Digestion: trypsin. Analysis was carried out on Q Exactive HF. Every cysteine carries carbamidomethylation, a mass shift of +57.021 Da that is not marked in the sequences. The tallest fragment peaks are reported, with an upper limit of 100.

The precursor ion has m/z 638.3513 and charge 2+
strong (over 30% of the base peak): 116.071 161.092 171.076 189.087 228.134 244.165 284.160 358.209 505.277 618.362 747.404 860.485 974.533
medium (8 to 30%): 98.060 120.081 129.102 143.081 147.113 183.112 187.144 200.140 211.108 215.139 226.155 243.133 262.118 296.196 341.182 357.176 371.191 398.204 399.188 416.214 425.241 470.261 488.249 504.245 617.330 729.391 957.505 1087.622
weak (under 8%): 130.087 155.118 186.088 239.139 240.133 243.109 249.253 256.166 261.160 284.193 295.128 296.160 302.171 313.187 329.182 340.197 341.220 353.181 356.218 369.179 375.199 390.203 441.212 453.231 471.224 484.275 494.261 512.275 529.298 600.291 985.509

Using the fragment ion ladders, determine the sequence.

The precursor at m/z 638.3513, charge 2+, has a neutral mass of 1274.688 Da.

The y-ion series, read from the C-terminus, with a start of 19.018 (water plus a proton):
y1 147.113: +128.095 = K
y2 244.165: +97.052 = P
y3 358.209: +114.044 = N
y4 505.277: +147.068 = F
y5 618.362: +113.085 = L/I
y6 747.404: +129.042 = E
y7 860.485: +113.081 = L/I
y8 974.533: +114.048 = N
y9 1087.622: +113.089 = L/I
From the final y ion to the whole peptide (MH+): 188.07 = a gap that could be G + M, or S + T

With a proton (1.007) as the starting point, the b ladder from the N-terminus reads:
b2 189.087: +188.080 = a gap that could be G + M, or S + T
b3 302.171: +113.084 = L/I
b4 416.214: +114.043 = N
b5 529.298: +113.084 = L/I

Together the steps give <gap 188.080>LNLELFNPK, with each open stretch written as its mass. Any L could be I.

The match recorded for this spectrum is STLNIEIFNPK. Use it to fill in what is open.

ST accounts for the 188.080 gap (calc. 188.080).
Its calculated mass is 1274.687 Da, and the precursor gives 1274.688.

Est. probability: 99%
Peak identities: imm(F) 120.081; y(1)-H2O 129.102; y(1)-NH3 130.087; y(1) 147.113; a(2) 161.092; b(2)-H2O 171.076; int TL-CO 187.144; b(2) 189.087; int LN-CO 200.140; int TL 215.139; y(2)-H2O 226.155; int LN 228.134; int IE 243.133; y(2) 244.165; int IF 261.160; int FN 262.118; b(3)-H2O 284.160; b(3) 302.171; int TLN 329.182; y(3)-H2O 340.197; y(3)-NH3 341.182; int LNI 341.220; int IEI 356.218; int NIE 357.176; y(3) 358.209; int EIF 390.203; b(4)-H2O 398.204; b(4)-NH3 399.188; b(4) 416.214; int LNIE 470.261; y(4)-NH3 488.249; int EIFN 504.245; y(4) 505.277; b(5)-NH3 512.275; b(5) 529.298; y(5) 618.362; y(6)-H2O 729.391; y(6) 747.404; y(7) 860.485; y(8)-NH3 957.505; y(8) 974.533; y(9) 1087.622